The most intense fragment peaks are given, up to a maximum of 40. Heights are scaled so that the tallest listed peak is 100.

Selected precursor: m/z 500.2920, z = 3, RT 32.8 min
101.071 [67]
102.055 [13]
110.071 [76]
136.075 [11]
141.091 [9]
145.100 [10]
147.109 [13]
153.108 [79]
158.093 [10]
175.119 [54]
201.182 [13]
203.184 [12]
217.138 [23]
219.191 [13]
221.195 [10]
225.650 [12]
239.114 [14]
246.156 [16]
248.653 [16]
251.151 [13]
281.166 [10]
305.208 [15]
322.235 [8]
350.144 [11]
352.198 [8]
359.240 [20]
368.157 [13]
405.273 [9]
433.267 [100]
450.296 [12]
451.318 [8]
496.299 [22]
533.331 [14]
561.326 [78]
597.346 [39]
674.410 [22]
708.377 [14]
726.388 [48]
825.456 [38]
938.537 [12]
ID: [+304.2054]-QQLVETHLAR
Confidence in the match: almost certain
PTMs: an iTRAQ 8-plex tag on the N-terminus
Elemental formula: C58[13C]7H111N20[15N]O19
Mass error: -1.9 ppm
Cleavages seen: 9 of 9
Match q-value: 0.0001
Measured neutral mass: 1497.854 Da
Residues whose order the peaks leave open: none
Assignments:
  101.071 imm Q
  102.055 imm E
  110.071 imm H
  158.093 y1-NH3
  175.119 y1
  239.114 internal TH
  246.156 y2
  248.653 y4++
  251.151 internal HL
  350.144 internal ETH-H2O
  352.198 internal THL
  359.240 y3
  368.157 internal ETH
  405.273 a1
  433.267 b1
  496.299 y4
  533.331 a2
  561.326 b2
  597.346 y5
  674.410 b3
  708.377 y6-H2O
  726.388 y6
  825.456 y7
  938.537 y8

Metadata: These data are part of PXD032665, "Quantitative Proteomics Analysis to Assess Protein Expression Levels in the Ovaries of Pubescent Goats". The material is from Capra hircus. The sample: strain: Anhui white goat; material: ovary; itraq mix: prepubertal and pubertal ovaries. Peptides were generated by digestion with trypsin. For these measurements the instrument was Q Exactive HF.